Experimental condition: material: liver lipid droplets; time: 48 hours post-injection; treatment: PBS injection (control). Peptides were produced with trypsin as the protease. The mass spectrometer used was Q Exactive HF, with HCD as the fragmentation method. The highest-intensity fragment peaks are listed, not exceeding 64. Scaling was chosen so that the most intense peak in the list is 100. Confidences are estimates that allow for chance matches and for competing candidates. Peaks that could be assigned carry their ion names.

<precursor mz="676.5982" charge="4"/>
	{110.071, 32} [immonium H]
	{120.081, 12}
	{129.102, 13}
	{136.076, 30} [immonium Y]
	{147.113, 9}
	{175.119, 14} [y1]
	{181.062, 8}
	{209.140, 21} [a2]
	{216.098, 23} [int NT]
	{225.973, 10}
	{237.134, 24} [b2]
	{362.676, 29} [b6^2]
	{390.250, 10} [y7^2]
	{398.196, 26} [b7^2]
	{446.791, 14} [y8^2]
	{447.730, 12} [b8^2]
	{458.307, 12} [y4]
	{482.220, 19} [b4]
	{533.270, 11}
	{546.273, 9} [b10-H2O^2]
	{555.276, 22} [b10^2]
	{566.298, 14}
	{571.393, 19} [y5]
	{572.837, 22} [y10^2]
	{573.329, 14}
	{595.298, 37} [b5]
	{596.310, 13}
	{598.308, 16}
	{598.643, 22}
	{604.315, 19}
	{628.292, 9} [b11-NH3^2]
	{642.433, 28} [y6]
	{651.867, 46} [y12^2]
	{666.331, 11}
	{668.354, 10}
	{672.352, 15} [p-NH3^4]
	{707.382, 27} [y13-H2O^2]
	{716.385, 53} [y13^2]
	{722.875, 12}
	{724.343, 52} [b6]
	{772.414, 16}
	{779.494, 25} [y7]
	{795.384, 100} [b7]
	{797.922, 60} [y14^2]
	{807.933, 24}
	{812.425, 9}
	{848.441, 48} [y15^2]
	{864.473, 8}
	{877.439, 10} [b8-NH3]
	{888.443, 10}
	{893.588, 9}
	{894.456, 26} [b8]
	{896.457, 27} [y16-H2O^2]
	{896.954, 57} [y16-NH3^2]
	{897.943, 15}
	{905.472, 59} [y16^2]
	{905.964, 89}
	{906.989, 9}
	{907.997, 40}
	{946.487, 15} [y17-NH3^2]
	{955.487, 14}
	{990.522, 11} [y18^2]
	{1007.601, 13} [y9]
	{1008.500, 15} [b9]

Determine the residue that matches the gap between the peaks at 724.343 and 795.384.
The gap equals 71.041 and corresponds to alanine (A), which has a residue mass of 71.037.

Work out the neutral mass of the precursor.
Applying (m/z − 1.00728) × 4 yields 2702.364 Da.

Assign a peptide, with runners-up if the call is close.
HVMNLEAVNTYEGTHDIHALILGR - high, 99%

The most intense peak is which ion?
m/z 795.384 is b7: the first 7 residues (HVMNLEA), charge 1+.

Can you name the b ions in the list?
b2, b4, b5, b6, b7, b8, b9 and b10.